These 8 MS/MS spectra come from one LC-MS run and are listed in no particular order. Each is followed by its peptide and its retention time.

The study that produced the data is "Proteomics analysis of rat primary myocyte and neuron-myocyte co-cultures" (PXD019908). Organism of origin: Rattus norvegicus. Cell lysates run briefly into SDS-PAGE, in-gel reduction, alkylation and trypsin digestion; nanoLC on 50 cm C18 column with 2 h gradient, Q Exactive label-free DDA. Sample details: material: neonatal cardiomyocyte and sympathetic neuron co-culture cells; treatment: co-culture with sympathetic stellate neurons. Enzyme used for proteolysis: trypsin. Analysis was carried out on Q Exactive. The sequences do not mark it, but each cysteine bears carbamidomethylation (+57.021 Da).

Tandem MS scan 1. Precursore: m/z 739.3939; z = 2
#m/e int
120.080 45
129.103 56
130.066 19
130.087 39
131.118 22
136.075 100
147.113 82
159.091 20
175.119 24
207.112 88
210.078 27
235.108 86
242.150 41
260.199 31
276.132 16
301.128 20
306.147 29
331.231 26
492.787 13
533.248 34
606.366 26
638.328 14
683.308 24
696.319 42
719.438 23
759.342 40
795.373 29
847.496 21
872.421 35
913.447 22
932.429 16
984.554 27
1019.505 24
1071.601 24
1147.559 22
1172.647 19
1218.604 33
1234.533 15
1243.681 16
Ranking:
* AYATSHQIFQAIK - 0.99
Peak labels: 136.075 (immonium Y) | 207.112 (a2) | 235.108 (b2) | 147.113 (y1) | 129.103 (y1-18) | 120.080 (immonium F) | 242.150 (QI internal) | 759.342 (b7) | 130.087 (y1-17) | 872.421 (b8) | 1218.604 (b11) | 260.199 (y2) | 306.147 (b3) | 984.554 (y8) | 606.366 (y5) | 331.231 (y3) | 1019.505 (b9) | 1071.601 (y9) | 719.438 (y6) | 1147.559 (b10) | 847.496 (y7) | 1172.647 (y10) | 1243.681 (y11) | 492.787 (y8(2+))
RT: 65.9 min

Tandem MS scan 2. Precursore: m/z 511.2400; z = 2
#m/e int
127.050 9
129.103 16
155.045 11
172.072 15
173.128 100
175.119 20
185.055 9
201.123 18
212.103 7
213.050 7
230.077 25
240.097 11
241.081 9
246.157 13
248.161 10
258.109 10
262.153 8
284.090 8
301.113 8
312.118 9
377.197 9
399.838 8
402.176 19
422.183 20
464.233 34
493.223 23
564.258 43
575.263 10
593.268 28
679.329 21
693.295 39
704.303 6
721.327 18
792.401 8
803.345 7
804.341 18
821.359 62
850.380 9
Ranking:
* TVQEAACSR - 0.99
Peak labels: 173.128 (a2) | 821.359 (y7) | 564.258 (y5) | 693.295 (y6) | 493.223 (y4) | 422.183 (y3) | 175.119 (y1) | 402.176 (y7-18(2+)) | 201.123 (b2) | 804.341 (y7-17) | 240.097 (QE-18 internal) | 258.109 (QE internal) | 262.153 (y2) | 803.345 (y7-18)
Looks chimeric with: GNEQESMAR [z=2] - 172.072 (b2) | 246.157 (y2) | 301.113 (b3) | 377.197 (y3) | 464.233 (y4) | 721.327 (y6) | 850.380 (y7)
RT: 24.3 min

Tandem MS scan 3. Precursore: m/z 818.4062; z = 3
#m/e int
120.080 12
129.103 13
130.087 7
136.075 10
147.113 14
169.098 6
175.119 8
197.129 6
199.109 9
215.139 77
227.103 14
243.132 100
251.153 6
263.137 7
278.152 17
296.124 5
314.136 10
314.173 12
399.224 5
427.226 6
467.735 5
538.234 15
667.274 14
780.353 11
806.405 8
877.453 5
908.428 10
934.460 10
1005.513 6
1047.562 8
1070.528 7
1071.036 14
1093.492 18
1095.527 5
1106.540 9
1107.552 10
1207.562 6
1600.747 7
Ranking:
* LEAPESILHEQIGQQIEMEMK - 0.99
Peak labels: 243.132 (b2) | 215.139 (a2) | 1093.492 (y9) | 278.152 (y2) | 538.234 (y4) | 667.274 (y5) | 147.113 (y1) | 1071.036 (y18(2+) iso1) | 227.103 (PE internal) | 129.103 (y1-18) | 314.173 (b3) | 780.353 (y6) | 908.428 (y7) | 199.109 (PE-28 internal) | 130.087 (y1-17) | 1070.528 (y18(2+)) | 1600.747 (y13) | 169.098 (AP internal) | 427.226 (QIGQ internal)
RT: 94.5 min

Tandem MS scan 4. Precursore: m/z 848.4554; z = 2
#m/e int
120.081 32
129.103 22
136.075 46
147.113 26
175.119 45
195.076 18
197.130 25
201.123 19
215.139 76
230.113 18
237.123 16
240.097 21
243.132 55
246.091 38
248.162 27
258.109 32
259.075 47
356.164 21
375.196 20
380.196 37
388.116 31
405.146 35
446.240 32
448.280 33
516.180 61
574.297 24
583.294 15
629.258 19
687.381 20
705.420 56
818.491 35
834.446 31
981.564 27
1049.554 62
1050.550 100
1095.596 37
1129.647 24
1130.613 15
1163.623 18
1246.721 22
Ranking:
* ELMNLNYLGTVSLTK - 0.99
Peak labels: 215.139 (a2) | 705.420 (y7) | 243.132 (b2) | 136.075 (immonium Y) | 1095.596 (y10) | 818.491 (y8) | 448.280 (y4) | 981.564 (y9) | 248.162 (y2) | 147.113 (y1) | 129.103 (y1-18) | 356.164 (b3-18) | 583.294 (b5-18)
RT: 100.4 min

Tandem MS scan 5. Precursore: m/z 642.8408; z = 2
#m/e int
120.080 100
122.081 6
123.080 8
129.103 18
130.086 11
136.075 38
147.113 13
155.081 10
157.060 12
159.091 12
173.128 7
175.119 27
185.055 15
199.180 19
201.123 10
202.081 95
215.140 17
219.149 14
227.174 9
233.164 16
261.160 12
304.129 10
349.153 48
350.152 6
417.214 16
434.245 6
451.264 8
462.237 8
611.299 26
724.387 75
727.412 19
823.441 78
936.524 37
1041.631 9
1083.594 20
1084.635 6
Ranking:
* SNFLVLCYLR - 0.99
Peak labels: 120.080 (immonium F) | 202.081 (b2) | 823.441 (y6) | 724.387 (y5) | 349.153 (b3) | 136.075 (immonium Y) | 936.524 (y7) | 175.119 (y1) | 611.299 (y4) | 1083.594 (y8) | 233.164 (FL-28 internal) | 185.055 (b2-17) | 261.160 (FL internal) | 462.237 (b4) | 451.264 (y3) | 434.245 (y3-17)
RT: 103.9 min

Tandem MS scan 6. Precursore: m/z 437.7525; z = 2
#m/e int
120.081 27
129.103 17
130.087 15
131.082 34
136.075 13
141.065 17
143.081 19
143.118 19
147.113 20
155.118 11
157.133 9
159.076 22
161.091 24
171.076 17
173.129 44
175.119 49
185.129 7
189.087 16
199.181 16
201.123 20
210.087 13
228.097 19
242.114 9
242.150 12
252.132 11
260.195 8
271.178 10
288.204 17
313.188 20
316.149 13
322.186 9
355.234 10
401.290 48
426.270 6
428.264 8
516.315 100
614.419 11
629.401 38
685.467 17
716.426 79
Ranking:
* GTSLDLLR - 0.99
Peak labels: 516.315 (y4) | 716.426 (y6) | 175.119 (y1) | 401.290 (y3) | 173.129 (SL-28 internal) | 629.401 (y5) | 131.082 (a2) | 161.091 (TS-28 internal) | 159.076 (b2) | 201.123 (SL internal) | 228.097 (b3-18) | 171.076 (TS-18 internal) | 288.204 (y2) | 141.065 (b2-18) | 189.087 (TS internal) | 316.149 (SLD internal) | 271.178 (y2-17)
RT: 71.9 min

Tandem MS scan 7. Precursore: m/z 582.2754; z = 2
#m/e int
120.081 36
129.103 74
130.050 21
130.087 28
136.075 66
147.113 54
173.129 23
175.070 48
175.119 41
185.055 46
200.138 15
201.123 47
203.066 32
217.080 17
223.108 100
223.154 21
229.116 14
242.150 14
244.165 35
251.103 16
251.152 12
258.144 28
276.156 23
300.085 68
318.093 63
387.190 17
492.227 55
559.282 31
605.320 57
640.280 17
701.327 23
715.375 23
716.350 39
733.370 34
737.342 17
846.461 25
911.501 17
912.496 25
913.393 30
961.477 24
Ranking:
* DSDLQLSEEK - 0.99
Peak labels: 129.103 (y1-18) | 300.085 (b3-18) | 318.093 (b3) | 605.320 (y5) | 492.227 (y4) | 147.113 (y1) | 175.070 (a2) | 201.123 (LS internal) | 185.055 (b2-18) | 716.350 (y6-17) | 733.370 (y6) | 203.066 (b2) | 130.087 (y1-17) | 258.144 (y2-18) | 846.461 (y7) | 961.477 (y8) | 173.129 (LS-28 internal) | 715.375 (y6-18) | 276.156 (y2) | 217.080 (SE internal) | 387.190 (y3-18) | 242.150 (LQ internal) | 229.116 (DL internal)
RT: 46.4 min

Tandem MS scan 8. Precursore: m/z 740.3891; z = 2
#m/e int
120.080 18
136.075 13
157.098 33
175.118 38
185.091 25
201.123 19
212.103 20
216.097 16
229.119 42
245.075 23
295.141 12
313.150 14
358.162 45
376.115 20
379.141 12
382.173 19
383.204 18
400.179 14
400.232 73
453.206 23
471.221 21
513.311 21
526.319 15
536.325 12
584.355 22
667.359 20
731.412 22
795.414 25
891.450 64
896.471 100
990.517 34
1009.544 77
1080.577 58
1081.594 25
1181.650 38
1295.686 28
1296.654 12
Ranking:
* SPNTAITQMTFLR - 0.90
Peak labels: 896.471 (y7) | 1009.544 (y8) | 1080.577 (y9) | 175.118 (y1) | 1181.650 (y10) | 157.098 (a2) | 1295.686 (y11) | 185.091 (b2) | 795.414 (y6) | 453.206 (b5-18) | 471.221 (b5) | 667.359 (y5) | 212.103 (PN internal) | 382.173 (b4-18) | 120.080 (immonium F) | 216.097 (NT internal) | 313.150 (PNT internal) | 400.179 (b4) | 536.325 (y4) | 295.141 (PNT-18 internal)
RT: 87.9 min